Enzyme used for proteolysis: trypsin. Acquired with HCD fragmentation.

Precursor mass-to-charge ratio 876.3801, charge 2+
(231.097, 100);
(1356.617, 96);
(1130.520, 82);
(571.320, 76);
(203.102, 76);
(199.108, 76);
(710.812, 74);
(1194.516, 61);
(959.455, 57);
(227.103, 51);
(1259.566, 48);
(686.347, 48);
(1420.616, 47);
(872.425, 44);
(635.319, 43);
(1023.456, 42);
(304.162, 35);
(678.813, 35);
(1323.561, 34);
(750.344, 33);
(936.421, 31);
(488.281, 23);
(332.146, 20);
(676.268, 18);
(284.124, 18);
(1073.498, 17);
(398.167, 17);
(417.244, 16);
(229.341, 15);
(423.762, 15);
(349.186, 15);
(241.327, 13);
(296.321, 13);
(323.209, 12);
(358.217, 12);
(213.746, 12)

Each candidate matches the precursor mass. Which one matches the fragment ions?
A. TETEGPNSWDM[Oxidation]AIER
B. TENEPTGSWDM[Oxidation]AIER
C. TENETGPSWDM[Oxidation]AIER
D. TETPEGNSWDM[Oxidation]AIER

D
The b and y ion matches total 11 for A, 8 for B, 8 for C and 13 for D.

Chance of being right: 99%
Peak annotations:
mz,ion
199.108,internal-TP
203.102,a2
227.103,internal-PE
231.097,b2
284.124,internal-PEG
304.162,y2
332.146,b3
398.167,internal-PEGN
417.244,y3
488.281,y4
571.320,y5-CH4SO
635.319,y5
678.813,y12-CH4SO++
686.347,y6-CH4SO
710.812,y12++
750.344,y6
872.425,y7-CH4SO
936.421,y7
959.455,y8-CH4SO
1023.456,y8
1073.498,y9-CH4SO
1130.520,y10-CH4SO
1194.516,y10
1259.566,y11-CH4SO
1323.561,y11
1356.617,y12-CH4SO
1420.616,y12